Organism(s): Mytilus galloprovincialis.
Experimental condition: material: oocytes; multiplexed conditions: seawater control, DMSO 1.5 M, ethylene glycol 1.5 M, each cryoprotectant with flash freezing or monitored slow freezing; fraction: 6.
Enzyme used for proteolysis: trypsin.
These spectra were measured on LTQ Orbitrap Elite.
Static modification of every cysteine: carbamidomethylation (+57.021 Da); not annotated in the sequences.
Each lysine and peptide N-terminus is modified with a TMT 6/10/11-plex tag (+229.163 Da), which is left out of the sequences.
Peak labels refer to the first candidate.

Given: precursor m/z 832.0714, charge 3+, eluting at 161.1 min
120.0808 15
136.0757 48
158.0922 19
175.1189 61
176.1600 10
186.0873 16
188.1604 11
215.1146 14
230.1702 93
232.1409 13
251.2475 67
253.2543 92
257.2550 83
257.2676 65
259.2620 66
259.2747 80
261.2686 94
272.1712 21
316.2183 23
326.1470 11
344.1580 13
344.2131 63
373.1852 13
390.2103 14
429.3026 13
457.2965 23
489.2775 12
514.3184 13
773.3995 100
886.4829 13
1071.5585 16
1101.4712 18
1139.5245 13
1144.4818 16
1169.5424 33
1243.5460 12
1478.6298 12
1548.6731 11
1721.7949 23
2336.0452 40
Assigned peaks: no ion series assigned
Hits: unknown